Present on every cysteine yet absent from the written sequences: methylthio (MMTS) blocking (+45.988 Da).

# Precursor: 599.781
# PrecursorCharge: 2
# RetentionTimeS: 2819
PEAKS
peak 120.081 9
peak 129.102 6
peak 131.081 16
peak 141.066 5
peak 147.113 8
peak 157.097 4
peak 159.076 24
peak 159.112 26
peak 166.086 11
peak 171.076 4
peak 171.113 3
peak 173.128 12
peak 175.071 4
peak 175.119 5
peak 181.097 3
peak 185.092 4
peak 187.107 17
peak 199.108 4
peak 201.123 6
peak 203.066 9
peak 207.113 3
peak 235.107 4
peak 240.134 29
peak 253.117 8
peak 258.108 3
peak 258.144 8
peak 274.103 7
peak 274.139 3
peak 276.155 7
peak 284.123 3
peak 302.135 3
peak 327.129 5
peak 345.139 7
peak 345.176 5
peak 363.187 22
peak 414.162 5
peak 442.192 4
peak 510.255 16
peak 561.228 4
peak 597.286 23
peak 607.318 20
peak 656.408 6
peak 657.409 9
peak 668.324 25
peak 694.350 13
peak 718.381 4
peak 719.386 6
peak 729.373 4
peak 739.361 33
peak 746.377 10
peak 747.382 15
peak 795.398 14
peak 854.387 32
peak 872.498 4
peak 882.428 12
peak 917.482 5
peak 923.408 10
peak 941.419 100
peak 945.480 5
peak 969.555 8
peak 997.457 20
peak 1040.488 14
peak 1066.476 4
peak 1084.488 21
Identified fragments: 147.113 (y1+ +K) | 276.155 (y2+ +E) | 363.187 (y3+ +S) | 510.255 (y4+ +F) | 597.286 (y5+ +S) | 668.324 (y6+ +A) | 739.361 (y7+ +A) | 854.387 (y8+ +D) | 941.419 (y9+ +S) | 1040.488 (y10+ +V) | 159.076 (b2+ +AS) | 258.144 (b3+ +V) | 345.176 (b4+ +S) | 923.408 (b10+) | 129.102 (y1-H2O+) | 141.066 (b2-H2O+) | 240.134 (b3-H2O+) | 442.192 (b5-H2O+) | 131.081 (a2+) | 159.112 (int SV-CO) | 175.071 (int SD-CO) | 187.107 (int SV) | 203.066 (int SD) | 207.113 (int SF-CO) | 235.107 (int SF) | 258.108 (int DAA) | 274.103 (int SDA) | 274.139 (int SVS) | 284.123 (int VSD-H2O) | 302.135 (int VSD) | 345.139 (int SDAA) | 120.081 (immonium F)
Plausible peptides:
1) ASVSDAASFSEK	high
Chemical formula: C50H79N13O21; Intensity explained: 66%; Cleavages seen: 10 of 11; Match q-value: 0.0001; Neutral mass: 1197.547 Da; Residues the ladder does not order: A1-S2

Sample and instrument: This one is from Marchantia polymorpha. Enzyme used for proteolysis: trypsin. Instrument: Orbitrap Exploris 480, HCD.